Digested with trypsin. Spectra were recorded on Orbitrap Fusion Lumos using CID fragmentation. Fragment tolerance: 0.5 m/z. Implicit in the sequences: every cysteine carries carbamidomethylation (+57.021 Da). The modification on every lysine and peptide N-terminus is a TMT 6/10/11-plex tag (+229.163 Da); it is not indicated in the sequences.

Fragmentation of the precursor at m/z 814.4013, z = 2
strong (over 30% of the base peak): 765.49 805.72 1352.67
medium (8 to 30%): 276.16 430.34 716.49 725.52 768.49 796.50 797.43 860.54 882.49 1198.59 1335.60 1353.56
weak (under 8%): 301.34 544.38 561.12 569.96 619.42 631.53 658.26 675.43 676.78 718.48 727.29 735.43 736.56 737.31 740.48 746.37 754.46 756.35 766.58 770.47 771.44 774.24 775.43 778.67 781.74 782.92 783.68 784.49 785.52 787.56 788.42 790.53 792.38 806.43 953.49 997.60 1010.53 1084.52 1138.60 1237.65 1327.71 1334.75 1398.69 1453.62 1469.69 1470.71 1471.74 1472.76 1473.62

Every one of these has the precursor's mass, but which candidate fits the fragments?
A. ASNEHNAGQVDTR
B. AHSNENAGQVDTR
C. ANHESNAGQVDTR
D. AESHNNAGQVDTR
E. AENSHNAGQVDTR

Candidate E. The b and y ion matches total 21 for A, 19 for B, 19 for C, 20 for D and 24 for E.

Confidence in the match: 99%
Ion assignments:
ion	m/z
y2	276.16
b1	301.34
b2	430.34
b3	544.38
b4	631.53
y6	675.43
a5	740.48
y7	746.37
b5	768.49
precursor-H2O^2	805.72
y8	860.54
b6	882.49
b7	953.49
y9	997.60
b8	1010.53
y10	1084.52
b9	1138.60
y11	1198.59
b10	1237.65
y12	1327.71
b11-H2O	1334.75
b11-NH3	1335.60
b11	1352.67
b11+i	1353.56
b12	1453.62